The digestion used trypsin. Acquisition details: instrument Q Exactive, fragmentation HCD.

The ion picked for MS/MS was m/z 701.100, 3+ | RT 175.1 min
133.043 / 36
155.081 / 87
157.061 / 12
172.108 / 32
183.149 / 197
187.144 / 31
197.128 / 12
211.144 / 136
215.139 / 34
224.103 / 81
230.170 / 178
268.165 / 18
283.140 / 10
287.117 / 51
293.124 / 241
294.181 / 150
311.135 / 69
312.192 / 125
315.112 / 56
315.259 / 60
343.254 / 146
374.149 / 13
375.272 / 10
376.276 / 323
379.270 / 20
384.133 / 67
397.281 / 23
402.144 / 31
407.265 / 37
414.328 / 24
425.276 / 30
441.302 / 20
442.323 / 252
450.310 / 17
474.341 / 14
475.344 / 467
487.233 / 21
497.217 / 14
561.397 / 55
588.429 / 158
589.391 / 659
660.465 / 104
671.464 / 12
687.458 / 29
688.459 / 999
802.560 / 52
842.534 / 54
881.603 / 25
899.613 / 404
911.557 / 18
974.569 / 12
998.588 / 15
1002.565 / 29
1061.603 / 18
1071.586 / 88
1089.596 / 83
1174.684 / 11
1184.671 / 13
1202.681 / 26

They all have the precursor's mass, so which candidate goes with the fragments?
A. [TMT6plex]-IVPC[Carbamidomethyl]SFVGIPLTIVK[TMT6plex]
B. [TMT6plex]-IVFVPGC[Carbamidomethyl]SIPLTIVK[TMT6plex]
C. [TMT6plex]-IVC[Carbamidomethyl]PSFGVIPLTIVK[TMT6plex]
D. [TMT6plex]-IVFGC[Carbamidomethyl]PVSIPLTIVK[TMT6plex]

Best fit: B

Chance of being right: 0.99
Labelled peaks: 376.276 y1 +K[TMT6plex] | 475.344 y2 +V | 588.429 y3 +I | 802.560 y5 +LT | 899.613 y6 +P | 450.310 y6^2+ | 343.254 b1 +[TMT6plex]-I | 442.323 b2 +V | 589.391 b3 +F | 688.459 b4 +V | 842.534 b6 +PG | 1002.565 b7 +C[Carbamidomethyl] | 1089.596 b8 +S | 1202.681 b9 +I | 671.464 y4-H2O | 881.603 y6-H2O | 441.302 y6-H2O^2+ | 1071.586 b8-H2O | 1184.671 b9-H2O | 315.259 a1 | 414.328 a2 | 561.397 a3 | 660.465 a4 | 974.569 a7 | 1061.603 a8 | 1174.684 a9 | 155.081 PG internal | 183.149 IP-CO internal | 187.144 LT-CO internal | 197.128 VP internal | 211.144 IP internal | 215.139 LT internal | 294.181 PLT-H2O internal | 312.192 PLT internal | 315.112 PGC[Carbamidomethyl] internal | 402.144 PGC[Carbamidomethyl]S internal | 425.276 IPLT internal | 133.043 Imm-C(cam) | 230.170 tag ion